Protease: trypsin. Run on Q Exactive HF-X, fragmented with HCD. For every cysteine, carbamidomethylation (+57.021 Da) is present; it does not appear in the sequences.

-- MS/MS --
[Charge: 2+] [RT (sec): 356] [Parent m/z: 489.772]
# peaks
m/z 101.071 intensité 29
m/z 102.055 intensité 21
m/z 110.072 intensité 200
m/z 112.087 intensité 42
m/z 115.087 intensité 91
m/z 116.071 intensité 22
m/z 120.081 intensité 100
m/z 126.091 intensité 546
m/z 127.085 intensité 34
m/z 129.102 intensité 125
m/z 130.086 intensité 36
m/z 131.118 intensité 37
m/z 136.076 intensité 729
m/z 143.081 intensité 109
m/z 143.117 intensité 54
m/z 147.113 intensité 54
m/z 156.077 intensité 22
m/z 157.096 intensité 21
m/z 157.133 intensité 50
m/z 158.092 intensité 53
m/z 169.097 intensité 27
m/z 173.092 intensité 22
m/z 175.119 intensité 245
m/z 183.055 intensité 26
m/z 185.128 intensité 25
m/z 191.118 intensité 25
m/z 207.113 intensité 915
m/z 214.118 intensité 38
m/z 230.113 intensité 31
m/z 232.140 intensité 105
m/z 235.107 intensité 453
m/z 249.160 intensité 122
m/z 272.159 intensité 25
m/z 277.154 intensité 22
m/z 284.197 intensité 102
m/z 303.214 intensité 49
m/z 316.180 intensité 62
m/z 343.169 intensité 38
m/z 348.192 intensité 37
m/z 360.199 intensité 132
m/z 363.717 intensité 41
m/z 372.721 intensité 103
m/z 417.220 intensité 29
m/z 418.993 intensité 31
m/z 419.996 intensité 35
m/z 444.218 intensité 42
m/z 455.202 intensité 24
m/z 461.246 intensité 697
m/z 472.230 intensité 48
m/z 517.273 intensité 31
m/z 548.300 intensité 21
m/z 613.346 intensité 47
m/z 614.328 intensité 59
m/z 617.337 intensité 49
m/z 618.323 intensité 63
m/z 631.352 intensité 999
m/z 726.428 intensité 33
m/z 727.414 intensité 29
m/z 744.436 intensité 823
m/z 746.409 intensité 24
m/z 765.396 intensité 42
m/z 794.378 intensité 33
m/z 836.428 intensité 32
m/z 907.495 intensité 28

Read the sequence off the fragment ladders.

The precursor at m/z 489.772 with charge 2+ has a neutral mass of 977.529 Da.

Series: y; read from: C-terminus; start: water plus a proton (19.018):
y1 175.119: +156.101 = R
y2 232.140: +57.021 = G
y3 360.199: +128.059 = Q
y4 461.246: +101.047 = T
y? 631.352: +170.106 = a gap, perhaps A + V, or G + L/I
y? 744.436: +113.084 = L/I
y? 907.495: +163.059 = Y
Subtracting the last y ion from MH+: 71.04 = A

b series from the N-terminal end, starting value H+ (1.007):
b2 235.107: +234.100 = a gap, perhaps A + Y, or F + S, or H + P
b3 348.192: +113.085 = L/I

The steps fix AYL(170.106 Da)TQGR, where a mass stands for residues that they leave open. Each L may be isoleucine.

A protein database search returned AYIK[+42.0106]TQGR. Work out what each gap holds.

170.106 Da is K[+42.0106], whose residues add up to 170.106.
Total: 977.529 Da calculated, 977.529 Da from the precursor.

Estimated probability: 99%
Peak identities: 101.07 imm(Q); 112.09 imm(R-NH3); 126.09 imm(K(ac)-NH3); 136.08 imm(Y); 143.12 imm(K(ac)); 158.09 y1-NH3; 175.12 y1; 207.11 a2; 230.11 internal TQ; 232.14 y2; 235.11 b2; 249.16 internal YI-CO; 272.16 internal K[+42.0106]T; 277.15 internal YI; 284.20 internal IK[+42.0106]; 316.18 y5++; 343.17 y3-NH3; 348.19 b3; 360.20 y3; 363.72 y6-H2O++; 372.72 y6++; 444.22 y4-NH3; 461.25 y4; 613.35 y5-H2O; 614.33 y5-NH3; 631.35 y5; 726.43 y6-H2O; 727.41 y6-NH3; 744.44 y6; 907.50 y7